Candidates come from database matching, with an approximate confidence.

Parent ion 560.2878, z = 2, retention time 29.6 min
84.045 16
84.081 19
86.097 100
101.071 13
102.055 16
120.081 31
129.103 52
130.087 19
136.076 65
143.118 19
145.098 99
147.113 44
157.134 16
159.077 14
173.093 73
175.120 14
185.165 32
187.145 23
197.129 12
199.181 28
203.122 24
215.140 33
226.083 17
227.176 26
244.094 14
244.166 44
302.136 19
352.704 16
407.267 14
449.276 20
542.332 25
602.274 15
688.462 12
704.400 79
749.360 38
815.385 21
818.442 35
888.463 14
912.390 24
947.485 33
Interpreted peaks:
147.113: y1
407.267: y3
704.400: y6
352.704: y6++
818.442: y7
947.485: y8
173.093: b2
302.136: b3
129.103: y1-H2O
130.087: y1-NH3
145.098: a2
226.083: int EN-H2O
244.094: int EN
84.045: immonium E-H2O
84.081: immonium K-NH3
86.097: immonium L/I
102.055: immonium E
120.081: immonium F
Plausible peptides:
- TAENPAEFIK, probability 99%
Mods: none | Molecular formula: C50H78N12O17 | Mass error: +0.2 ppm | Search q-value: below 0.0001 | Neutral mass: 1118.561 Da | Order taken from the database: T1-A2, P5-E7, F8-I9

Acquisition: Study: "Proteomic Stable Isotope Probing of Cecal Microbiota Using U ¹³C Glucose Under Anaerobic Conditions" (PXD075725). Recorded for this sample: organism: mouse cecal microbiota; treatment: 100% U-13C glucose labelling; medium: deoxygenated M9 medium with 0.3 g/L sodium thioglycolate; setting: anaerobic incubation. The digestion used trypsin. The peptide ions were fragmented by HCD; the mass spectrometer was Orbitrap Fusion Lumos.